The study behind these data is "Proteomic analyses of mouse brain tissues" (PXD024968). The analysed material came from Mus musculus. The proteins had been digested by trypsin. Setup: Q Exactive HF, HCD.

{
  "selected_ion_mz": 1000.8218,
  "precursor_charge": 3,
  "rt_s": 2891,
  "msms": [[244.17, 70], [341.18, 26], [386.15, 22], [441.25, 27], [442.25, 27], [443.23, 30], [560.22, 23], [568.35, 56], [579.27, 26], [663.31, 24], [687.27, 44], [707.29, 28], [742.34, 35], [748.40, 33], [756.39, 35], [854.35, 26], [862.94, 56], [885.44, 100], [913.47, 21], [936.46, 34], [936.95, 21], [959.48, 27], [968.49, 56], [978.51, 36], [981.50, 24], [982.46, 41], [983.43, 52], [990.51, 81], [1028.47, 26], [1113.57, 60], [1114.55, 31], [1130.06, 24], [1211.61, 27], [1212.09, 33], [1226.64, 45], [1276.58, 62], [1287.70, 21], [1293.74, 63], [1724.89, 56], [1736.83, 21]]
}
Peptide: KYESAYGTQFTPC[Carbamidomethyl]QLLLDHANNSSKK (fairly high)
Modified residues: carbamidomethylation on C13 | Calculated monoisotopic mass: 2999.4447 Da | Precursor error: -0.4 ppm | Share of listed intensity explained: 43% | Cleavages seen: 9 of 25 | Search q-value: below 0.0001 | From protein: Trifunctional enzyme subunit alpha, mitochondrial (Hadha, Q8BMS1) | Species: Mus musculus | Observed mass: 2999.444 Da
Marked peaks:
mz,ion
748.40,y(7)
885.44,y(8)
443.23,y(8) 2+
1113.57,y(10)
1226.64,y(11)
1724.89,y(15)
862.94,y(15) 2+
913.47,y(16) 2+
1130.06,y(20) 2+
1211.61,y(21) 2+
579.27,b(5)
742.34,b(6)
1028.47,b(9)
1276.58,b(11)
982.46,y(9)-H2O
386.15,internal PC[Carbamidomethyl]Q